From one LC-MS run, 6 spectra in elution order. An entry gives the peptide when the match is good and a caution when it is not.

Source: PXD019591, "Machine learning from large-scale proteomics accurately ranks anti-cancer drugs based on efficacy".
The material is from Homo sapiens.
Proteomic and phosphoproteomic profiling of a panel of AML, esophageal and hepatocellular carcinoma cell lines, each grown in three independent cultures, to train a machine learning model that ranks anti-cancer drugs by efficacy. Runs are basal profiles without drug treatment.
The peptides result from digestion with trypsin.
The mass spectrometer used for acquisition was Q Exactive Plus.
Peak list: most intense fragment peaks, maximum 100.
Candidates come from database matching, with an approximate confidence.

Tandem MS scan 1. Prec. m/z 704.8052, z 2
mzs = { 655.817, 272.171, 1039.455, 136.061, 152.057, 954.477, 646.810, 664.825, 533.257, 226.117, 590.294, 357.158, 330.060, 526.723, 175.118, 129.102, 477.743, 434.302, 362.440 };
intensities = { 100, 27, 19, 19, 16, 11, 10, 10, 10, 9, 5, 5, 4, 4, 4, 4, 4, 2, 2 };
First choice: MPQPSSGRES(ph)PR 0.70 or MPQPS(ph)SGRESPR 0.10 or MPQPSS(ph)GRESPR 0.10
The site of the modification is ambiguous.
Source protein: NADH dehydrogenase [ubiquinone] flavoprotein 3, mitochondrial (NDUFV3, P56181)
Organism: Homo sapiens
Peak assignments, taking the likeliest candidate:
175.118 y1
226.117 int. PQ
272.171 y2
357.158 b3
477.743 y9-H3PO4++
526.723 y9++
590.294 y11-H3PO4++
655.817 prec-H3PO4++
954.477 y9-H3PO4
1039.455 b10-H3PO4

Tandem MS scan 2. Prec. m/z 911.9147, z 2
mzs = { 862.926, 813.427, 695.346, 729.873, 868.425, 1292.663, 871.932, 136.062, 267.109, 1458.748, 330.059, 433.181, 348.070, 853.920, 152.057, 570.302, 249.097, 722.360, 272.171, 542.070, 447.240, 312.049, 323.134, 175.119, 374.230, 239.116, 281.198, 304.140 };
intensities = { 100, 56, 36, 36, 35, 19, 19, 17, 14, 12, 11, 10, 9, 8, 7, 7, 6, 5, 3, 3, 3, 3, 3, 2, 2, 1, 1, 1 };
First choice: (ac)-SHPS(ph)PQAKPSNPSNPR 0.90
Modifications: acetylation on the N-terminus and phosphorylation on S4
Source protein: Peptidyl-prolyl cis-trans isomerase D (PPID, Q08752)
Organism: Homo sapiens
Peak assignments:
175.119 y1
239.116 a2
249.097 b2-H2O
267.109 b2
272.171 y2
433.181 b4-H3PO4
570.302 y5
729.873 y14-H3PO4++
862.926 prec-H3PO4++
868.425 y8
1292.663 y12
1458.748 y14-H3PO4

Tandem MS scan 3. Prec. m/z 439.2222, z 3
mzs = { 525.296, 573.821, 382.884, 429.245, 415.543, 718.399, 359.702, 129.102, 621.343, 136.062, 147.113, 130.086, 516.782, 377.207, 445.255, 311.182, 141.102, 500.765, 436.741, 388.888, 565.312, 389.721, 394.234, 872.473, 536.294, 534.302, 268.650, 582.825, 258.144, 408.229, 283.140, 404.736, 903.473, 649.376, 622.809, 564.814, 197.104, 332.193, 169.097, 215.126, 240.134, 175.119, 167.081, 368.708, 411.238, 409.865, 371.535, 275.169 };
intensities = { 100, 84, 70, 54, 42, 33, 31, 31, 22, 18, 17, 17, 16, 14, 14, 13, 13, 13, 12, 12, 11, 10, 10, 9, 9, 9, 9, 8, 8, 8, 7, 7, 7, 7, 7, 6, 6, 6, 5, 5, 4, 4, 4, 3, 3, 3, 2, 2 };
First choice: APGRPQLS(ph)PGQK 0.98
Modifications: phosphorylation on S8
Source protein: Neutrophil cytosol factor 2 (NCF2, P19878)
Organism: Homo sapiens
Peak assignments:
129.102 y1-H2O
130.086 y1-NH3
141.102 a2
147.113 y1
169.097 b2
215.126 y4++
258.144 y2-NH3
275.169 y2
283.140 int. PGQ
311.182 int. PGR
332.193 y3
411.238 y4-H2O
415.543 y11+++
429.245 y4
525.296 y10-H3PO4++
536.294 b11-H3PO4++
573.821 y11-H3PO4++
622.809 y11++
649.376 int. PGRPQL

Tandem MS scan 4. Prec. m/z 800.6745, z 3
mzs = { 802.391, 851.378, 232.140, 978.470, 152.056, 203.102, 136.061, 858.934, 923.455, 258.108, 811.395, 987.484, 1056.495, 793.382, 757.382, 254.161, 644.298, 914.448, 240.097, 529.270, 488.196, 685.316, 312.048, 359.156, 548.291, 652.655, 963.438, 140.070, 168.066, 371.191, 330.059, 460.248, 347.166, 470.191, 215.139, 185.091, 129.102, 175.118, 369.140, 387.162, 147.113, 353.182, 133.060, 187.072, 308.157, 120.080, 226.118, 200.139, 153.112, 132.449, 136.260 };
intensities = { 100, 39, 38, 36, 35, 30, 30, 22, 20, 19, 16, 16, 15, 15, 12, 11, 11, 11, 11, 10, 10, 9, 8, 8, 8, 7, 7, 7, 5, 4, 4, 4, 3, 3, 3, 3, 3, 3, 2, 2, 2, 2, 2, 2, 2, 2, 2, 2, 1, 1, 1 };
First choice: TEQELPRPQS(ph)PSDLDS(ph)LDGR 0.98
Modifications: phosphorylation on S10 and phosphorylation on S16
Source protein: Atrophin-1 (ATN1, P54259)
Organism: Homo sapiens
Peak assignments:
175.118 y1
203.102 a2
232.140 y2
347.166 y3
353.182 int. QEL-H2O
359.156 b3
371.191 int. QEL
460.248 y4
470.191 b4-H2O
488.196 b4
529.270 y5-H3PO4
644.298 y6-H3PO4
757.382 y7-H3PO4
851.378 y15-H3PO4++
1056.495 y10-H3PO4

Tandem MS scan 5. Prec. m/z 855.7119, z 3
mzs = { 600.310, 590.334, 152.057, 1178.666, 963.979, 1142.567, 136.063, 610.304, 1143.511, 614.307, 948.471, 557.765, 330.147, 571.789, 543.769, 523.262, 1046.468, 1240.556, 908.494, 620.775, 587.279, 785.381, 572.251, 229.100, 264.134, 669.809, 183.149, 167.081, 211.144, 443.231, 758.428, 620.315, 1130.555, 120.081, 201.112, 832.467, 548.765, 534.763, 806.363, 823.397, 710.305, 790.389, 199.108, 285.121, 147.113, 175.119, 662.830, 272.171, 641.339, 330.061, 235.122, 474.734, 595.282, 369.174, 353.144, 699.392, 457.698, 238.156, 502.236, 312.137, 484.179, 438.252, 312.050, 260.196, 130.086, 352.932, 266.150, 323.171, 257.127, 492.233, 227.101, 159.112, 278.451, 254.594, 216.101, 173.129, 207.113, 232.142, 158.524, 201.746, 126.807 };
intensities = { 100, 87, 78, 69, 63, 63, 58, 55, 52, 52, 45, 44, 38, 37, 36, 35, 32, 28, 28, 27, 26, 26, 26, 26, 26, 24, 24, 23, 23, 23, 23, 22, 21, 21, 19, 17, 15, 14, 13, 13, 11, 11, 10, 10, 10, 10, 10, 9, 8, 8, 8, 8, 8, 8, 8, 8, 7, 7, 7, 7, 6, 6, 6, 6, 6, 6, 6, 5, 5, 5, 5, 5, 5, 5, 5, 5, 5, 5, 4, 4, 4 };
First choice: IPMTPTSSFVS(ph)PPPPTAS(ph)PHSNR 0.55 or IPMTPTSSFVS(ph)PPPPT(ph)ASPHSNR 0.15 or IPMTPTS(ph)SFVSPPPPTAS(ph)PHSNR 0.10 or IPMTPTSS(ph)FVSPPPPTAS(ph)PHSNR 0.05
The site of the modification is ambiguous.
Source protein: Interferon regulatory factor 2-binding protein 2 (IRF2BP2, Q7Z5L9)
Organism: Homo sapiens
Peak assignments, taking the likeliest candidate:
120.081 F immonium
175.119 y1
183.149 a2
211.144 b2
257.127 y4++
312.137 int. PMT-H2O
330.147 int. PMT
443.231 b4
474.734 y9-H3PO4++
523.262 y10-H3PO4++
571.789 y11-H3PO4++
572.251 y10++
610.304 y5
620.315 y12-H3PO4++
620.775 y11++
641.339 b6
948.471 y9-H3PO4
1046.468 b20-H3PO4++
1130.555 b11-H3PO4
1142.567 y11-H3PO4
1143.511 y10
1240.556 y11

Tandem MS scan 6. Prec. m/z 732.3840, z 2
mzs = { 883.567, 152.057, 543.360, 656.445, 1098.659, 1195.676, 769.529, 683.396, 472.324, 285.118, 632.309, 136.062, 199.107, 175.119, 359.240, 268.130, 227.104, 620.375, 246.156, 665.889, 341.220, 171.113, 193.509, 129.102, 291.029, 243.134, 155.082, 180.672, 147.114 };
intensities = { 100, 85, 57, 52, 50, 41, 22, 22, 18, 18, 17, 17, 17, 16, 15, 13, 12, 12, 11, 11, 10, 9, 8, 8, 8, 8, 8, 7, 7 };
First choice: TPS(ph)SQNLLALLAR 0.85 or T(ph)PSSQNLLALLAR 0.10
The site of the modification is ambiguous.
Modifications: phosphorylation on S3
Source protein: Serine/threonine-protein kinase ULK1 (ULK1, O75385)
Organism: Homo sapiens
Peak assignments, taking the likeliest candidate:
171.113 a2
175.119 y1
199.107 b2
246.156 y2
268.130 b3-H3PO4
341.220 int. NLL
359.240 y3
472.324 y4
543.360 y5
656.445 y6
683.396 prec-H3PO4++
769.529 y7
883.567 y8
1098.659 y10